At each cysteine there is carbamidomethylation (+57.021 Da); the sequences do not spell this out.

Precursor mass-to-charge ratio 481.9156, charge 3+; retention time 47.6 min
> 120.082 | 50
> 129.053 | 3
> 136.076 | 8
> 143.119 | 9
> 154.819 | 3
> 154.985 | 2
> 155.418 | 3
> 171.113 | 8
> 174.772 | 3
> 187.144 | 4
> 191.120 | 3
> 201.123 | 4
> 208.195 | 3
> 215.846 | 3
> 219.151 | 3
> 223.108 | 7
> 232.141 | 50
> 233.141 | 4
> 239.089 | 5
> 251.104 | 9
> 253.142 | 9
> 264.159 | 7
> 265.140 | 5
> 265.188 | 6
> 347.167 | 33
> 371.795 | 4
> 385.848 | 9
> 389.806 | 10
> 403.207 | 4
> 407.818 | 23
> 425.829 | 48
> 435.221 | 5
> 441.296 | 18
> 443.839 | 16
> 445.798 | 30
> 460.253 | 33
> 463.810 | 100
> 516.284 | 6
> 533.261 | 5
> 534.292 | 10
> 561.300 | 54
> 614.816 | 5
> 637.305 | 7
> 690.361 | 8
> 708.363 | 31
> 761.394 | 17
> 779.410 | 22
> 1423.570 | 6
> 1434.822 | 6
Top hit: VASYIMAFTLDGR
Estimated confidence: almost certain
Chemical formula: C65H102N16O19S
Error: +1.5 ppm
Explained intensity: 50%
Bonds covered: 8 of 12
Protein match: Soluble calcium-activated nucleotidase 1 (CANT1, Q8WVQ1)
Residues: 370-382
Protein's organism: Homo sapiens
Precursor neutral mass: 1442.725 Da
Identified fragments: 232.141: y2; 347.167: y3; 460.253: y4; 561.300: y5; 708.363: y6; 779.410: y7; 171.113: b2; 534.292: b5; 690.361: y6-H2O; 761.394: y7-H2O; 516.284: b5-H2O; 143.119: a2; 223.108: SY-CO internal; 251.104: SY internal; 435.221: ASYI internal; 120.082: immonium F; 136.076: immonium Y

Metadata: Organism(s): Homo sapiens. Proteolysis was carried out with trypsin. Which fragmentation method? HCD.